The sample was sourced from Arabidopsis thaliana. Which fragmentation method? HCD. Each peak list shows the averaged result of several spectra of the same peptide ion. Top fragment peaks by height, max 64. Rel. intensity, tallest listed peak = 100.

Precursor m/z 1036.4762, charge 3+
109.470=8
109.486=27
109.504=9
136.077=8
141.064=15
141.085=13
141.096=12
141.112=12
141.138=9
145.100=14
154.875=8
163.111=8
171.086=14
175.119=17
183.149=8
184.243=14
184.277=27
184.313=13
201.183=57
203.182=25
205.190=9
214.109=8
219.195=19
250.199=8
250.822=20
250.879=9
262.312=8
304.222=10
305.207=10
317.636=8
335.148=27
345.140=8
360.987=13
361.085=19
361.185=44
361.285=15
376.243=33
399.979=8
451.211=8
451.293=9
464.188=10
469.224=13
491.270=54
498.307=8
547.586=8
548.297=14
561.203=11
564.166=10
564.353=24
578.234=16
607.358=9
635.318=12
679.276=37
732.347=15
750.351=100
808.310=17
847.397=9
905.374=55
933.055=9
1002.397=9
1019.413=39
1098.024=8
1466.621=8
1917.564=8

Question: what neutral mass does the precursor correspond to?
Subtract 1.00728 from the m/z and multiply the result by 3: 3106.407 Da.

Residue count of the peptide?
Residue count: 21.

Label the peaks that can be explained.
175.12 is y1 | 335.15 is y2 | 464.19 is y3 | 578.23 is y4 | 679.28 is y5 | 808.31 is y6 | 905.37 is y7 | 1019.41 is y8 | 376.24 is b1 | 491.27 is b2 | 548.30 is b3 | 635.32 is b4 | 750.35 is b5 | 847.40 is b6 | 561.20 is y4-17 | 1002.40 is y8-17 | 732.35 is b5-18 | 345.14 is internal-ETN | 469.22 is internal-PLEE | 136.08 is immonium Y | 305.21 is intact tag

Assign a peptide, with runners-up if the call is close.
[iTRAQ8plex]-ADGSDPLEEYC[Carbamidomethyl]K[iTRAQ8plex]DNPETNEC[Carbamidomethyl]R (near certain, 99%)

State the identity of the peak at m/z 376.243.
The m/z 376.243 peak is b1, meaning the first residue (A), charge 1+.

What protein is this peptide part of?
Calvin cycle protein CP12-2, chloroplastic (CP12-2, Q9LZP9), residues 107 to 127.

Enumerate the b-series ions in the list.
b1, b2, b3, b4, b5 and b6.